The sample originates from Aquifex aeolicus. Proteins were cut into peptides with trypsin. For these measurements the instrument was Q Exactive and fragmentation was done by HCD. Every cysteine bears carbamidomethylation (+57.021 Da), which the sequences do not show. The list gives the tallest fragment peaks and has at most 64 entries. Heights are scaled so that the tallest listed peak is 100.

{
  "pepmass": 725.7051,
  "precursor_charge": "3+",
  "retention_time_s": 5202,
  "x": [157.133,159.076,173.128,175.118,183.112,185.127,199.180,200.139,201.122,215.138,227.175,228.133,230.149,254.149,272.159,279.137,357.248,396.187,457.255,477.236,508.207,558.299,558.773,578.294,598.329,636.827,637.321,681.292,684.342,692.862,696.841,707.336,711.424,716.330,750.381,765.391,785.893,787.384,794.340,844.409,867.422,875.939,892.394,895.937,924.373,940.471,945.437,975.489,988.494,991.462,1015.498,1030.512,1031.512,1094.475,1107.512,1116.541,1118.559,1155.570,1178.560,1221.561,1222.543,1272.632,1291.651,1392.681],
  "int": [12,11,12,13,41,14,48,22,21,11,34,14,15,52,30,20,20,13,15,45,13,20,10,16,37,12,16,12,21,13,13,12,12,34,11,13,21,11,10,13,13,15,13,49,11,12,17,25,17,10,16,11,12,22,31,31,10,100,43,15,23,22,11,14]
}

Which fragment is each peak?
{"y1 +R": 175.118, "y4 +PQG": 457.255, "y5 +T": 558.299, "y9": 945.437, "y11 +PI": 1155.570, "y11^2": 578.294, "y13^2 +TK": 692.862, "y14^2 +D": 750.381, "y15^2 +A": 785.893, "y16^2 +Y": 867.422, "y17^2 +G": 895.937, "y20^2 +SAL": 1031.512, "b2 +LS": 201.122, "b3 +A": 272.159, "y13-NH3^2": 684.342, "b2-H2O": 183.112, "b3-H2O": 254.149, "a2": 173.128}

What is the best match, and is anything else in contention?
LSALGYADTKPIASNDTPQGR, probability 0.99

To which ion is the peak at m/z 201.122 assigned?
The peak at m/z 201.122 is assigned to b2, which represents the first 2 residues (LS), charge 1+.

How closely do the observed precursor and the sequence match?
Computed m/z 725.7062, giving -1.5 ppm error.

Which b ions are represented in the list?
b2 and b3.

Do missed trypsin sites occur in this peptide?
Zero missed sites.